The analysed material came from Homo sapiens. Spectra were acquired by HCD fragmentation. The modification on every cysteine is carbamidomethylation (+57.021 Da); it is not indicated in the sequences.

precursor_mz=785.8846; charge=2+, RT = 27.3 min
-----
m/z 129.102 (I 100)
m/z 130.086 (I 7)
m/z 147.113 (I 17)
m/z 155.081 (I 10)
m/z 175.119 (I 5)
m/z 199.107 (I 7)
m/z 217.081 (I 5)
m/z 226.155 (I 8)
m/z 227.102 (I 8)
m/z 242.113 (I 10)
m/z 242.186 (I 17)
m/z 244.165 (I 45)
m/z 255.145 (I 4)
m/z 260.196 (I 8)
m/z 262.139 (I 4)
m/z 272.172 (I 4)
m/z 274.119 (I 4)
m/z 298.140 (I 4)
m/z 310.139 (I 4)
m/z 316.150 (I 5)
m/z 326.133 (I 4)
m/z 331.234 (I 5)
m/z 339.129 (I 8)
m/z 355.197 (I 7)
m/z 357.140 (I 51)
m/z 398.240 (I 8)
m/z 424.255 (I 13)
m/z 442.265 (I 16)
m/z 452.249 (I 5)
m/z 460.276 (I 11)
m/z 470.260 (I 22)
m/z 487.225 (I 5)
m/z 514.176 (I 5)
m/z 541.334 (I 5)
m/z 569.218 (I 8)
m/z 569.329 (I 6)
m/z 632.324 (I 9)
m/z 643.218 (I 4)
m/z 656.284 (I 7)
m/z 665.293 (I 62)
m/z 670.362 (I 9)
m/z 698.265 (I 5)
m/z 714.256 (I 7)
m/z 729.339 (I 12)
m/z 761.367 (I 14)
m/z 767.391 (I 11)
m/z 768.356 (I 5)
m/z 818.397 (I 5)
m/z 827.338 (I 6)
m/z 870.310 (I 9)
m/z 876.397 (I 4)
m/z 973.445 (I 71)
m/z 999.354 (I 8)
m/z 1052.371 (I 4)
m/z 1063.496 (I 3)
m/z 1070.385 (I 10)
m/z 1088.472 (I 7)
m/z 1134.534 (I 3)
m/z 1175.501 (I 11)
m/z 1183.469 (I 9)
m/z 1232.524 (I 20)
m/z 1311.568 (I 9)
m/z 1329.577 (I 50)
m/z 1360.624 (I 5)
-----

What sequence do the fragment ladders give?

The precursor, m/z 785.8846 with charge state 2+, has neutral mass 1569.755 Da.

y series read C-terminus first; origin at water plus a proton (19.018):
y1 147.113: +128.095 = K
y2 260.196: +113.083 = L/I
y3 331.234: +71.038 = A
y4 460.276: +129.042 = E
y6 632.324: +172.048 = a gap that fits D + G (order open)
y7 761.367: +129.043 = E
y8 876.397: +115.030 = D
y9 973.445: +97.048 = P
y10 1088.472: +115.027 = D
y11 1175.501: +87.029 = S
y12 1232.524: +57.023 = G
y13 1329.577: +97.053 = P
End of the y ladder to MH+: 241.18 = a gap that fits K + L/I (order open)

Stepping through the b ions from the N-terminus, beginning from a proton (1.007):
b2 242.186: +241.179 = a gap that fits K + L/I (order open)
b 1311.568: +1069.382 = residues left unassigned
Step from the final b ion to the whole peptide (MH+ - H2O): 241.18 = a gap that fits K + L/I (order open)

Sequence with mass gaps: [gap 241.179]PGSDPDE[gap 172.048]EALK. Mass does not tell L from I, so L stands for either.

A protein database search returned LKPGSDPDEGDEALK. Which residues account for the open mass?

241.179: LK, 241.179 by calculation
172.048: GD, 172.048 by calculation
Whole peptide: calculated 1569.752 Da, measured 1569.755.

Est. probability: 99%
Fragment assignments:
y1-H2O 129.102
y1-NH3 130.086
y1 147.113
internal-PG 155.081
internal-KP 226.155
internal-PGS 242.113
b2 242.186
y2 260.196
y3 331.234
internal-PGSD 357.140
y4-H2O 442.265
y4 460.276
y9++ 487.225
internal-PDEGD 514.176
internal-PGSDPD 569.218
y6 632.324
internal-PDEGDE 643.218
b13++ 656.284
y13++ 665.293
y14++ 729.339
y7 761.367
y8 876.397
y9 973.445
y10 1088.472
y11 1175.501
y12 1232.524
b13 1311.568
y13 1329.577